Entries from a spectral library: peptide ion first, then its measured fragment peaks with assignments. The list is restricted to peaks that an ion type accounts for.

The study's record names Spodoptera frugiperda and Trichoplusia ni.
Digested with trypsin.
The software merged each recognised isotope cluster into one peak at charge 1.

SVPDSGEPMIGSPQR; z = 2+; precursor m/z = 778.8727
{159.11, 21} <a2>
{167.08, 4} <internal SP-H2O>
{169.10, 3} <b2-H2O>
{175.12, 9} <y1>
{185.06, 4} <internal DS-H2O>
{185.09, 10} <internal SP>
{187.11, 4} <b2>
{203.07, 3} <internal DS>
{213.09, 25} <internal PD>
{240.13, 4} <internal IGS-H2O>
{258.14, 9} <internal IGS>
{274.10, 6} <internal SGE>
{284.12, 4} <internal GEP>
{300.12, 15} <internal PDS>
{357.14, 4} <internal PDSG>
{383.20, 4} <y3-NH3>
{400.23, 8} <y3>
{486.18, 22} <internal PDSGE>
{487.26, 4} <y4>
{544.28, 22} <y5>
{657.37, 10} <y6>
{788.41, 4} <y7>
{885.46, 100} <y8>
{1014.50, 5} <y9>
{1071.52, 9} <y10>
{1158.56, 19} <y11>
{1273.58, 11} <y12>
{1352.62, 3} <y13-H2O>
{1370.63, 23} <y13>
Conf.: secure, 99%

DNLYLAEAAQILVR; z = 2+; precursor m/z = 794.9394
{136.08, 14} <imm(Y)>
{175.12, 25} <y1>
{202.08, 7} <a2>
{212.07, 8} <b2-H2O>
{213.05, 6} <b2-NH3>
{230.08, 100} <b2>
{249.16, 10} <internal LY-CO>
{257.16, 2} <y2-NH3>
{271.14, 2} <internal AAQ>
{272.12, 3} <internal AEA>
{274.19, 9} <y2>
{277.15, 9} <internal LY>
{315.17, 11} <a3>
{325.15, 3} <b3-H2O>
{343.16, 53} <b3>
{387.27, 8} <y3>
{478.23, 3} <a4>
{489.20, 3} <b4-NH3>
{500.36, 6} <y4>
{506.22, 7} <b4>
{619.31, 3} <b5>
{628.41, 7} <y5>
{699.45, 19} <y6>
{770.49, 28} <y7>
{881.52, 3} <y8-H2O>
{899.53, 35} <y8>
{970.57, 62} <y9>
{1083.65, 53} <y10>
{1246.71, 25} <y11>
Conf.: secure, 99%

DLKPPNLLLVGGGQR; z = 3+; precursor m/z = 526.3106
{158.09, 13} <y1-NH3>
{175.12, 44} <y1>
{201.12, 24} <a2>
{229.12, 12} <b2>
{309.16, 20} <internal PPN>
{417.22, 14} <y4>
{422.24, 16} <internal PPNL>
{457.21, 6} <y5-NH3>
{474.24, 100} <y5>
{535.32, 13} <internal PPNLL>
{573.31, 72} <y6>
{665.36, 35} <b6>
{686.39, 53} <y7>
{778.45, 54} <b7>
{799.48, 7} <y8>
{891.53, 21} <b8>
Conf.: secure, 99%